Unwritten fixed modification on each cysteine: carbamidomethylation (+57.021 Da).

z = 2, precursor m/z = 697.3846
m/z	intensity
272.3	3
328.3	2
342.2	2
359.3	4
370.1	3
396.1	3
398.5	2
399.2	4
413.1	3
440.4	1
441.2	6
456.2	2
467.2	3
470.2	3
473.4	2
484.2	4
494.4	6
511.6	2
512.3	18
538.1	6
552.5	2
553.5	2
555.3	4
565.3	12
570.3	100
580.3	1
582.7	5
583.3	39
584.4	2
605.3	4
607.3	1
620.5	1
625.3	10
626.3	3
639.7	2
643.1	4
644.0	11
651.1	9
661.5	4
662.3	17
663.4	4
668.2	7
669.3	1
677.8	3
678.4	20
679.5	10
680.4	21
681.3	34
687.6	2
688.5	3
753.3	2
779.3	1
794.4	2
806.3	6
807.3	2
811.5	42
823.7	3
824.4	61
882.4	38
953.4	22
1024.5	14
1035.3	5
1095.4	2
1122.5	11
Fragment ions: 272.3 (y2), 359.3 (y3), 370.1 (b5), 413.1 (a6), 441.2 (b6), 456.2 (y4-NH3), 473.4 (y4), 484.2 (a7), 494.4 (b7-H2O), 512.3 (b7), 555.3 (a8), 565.3 (b8-H2O), 570.3 (y5), 583.3 (b8), 584.4 (b8 13C), 605.3 (y13²⁺), 678.4 (b9-H2O), 679.5 (b9-H2O 13C), 680.4 (y6-H2O), 681.3 (y6-NH3), 688.5 (precursor-H2O²⁺), 806.3 (b10-H2O), 811.5 (y7), 824.4 (b10), 882.4 (y8), 953.4 (y9), 1024.5 (y10), 1122.5 (b13)
Ranked matches:
- LAGGAAAAIQPNSPR	very high
Modifications: none | Formula: C59H100N20O19 | Calculated monoisotopic mass: 1392.7474 Da | Bond coverage: 9 of 14 | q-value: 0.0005 | Measured neutral mass: 1392.755 Da | Order not shown by the fragments: L1-A2, G3-A5, I9-Q10, P14-R15

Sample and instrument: The sample was taken from Oryza sativa. Experimental condition: material: undifferentiated cultured cells; extract: tryptic digest; fraction: IEF fraction 5. Enzyme: trypsin. Spectrometer: LTQ Orbitrap. Fragment tolerance: 0.5 m/z.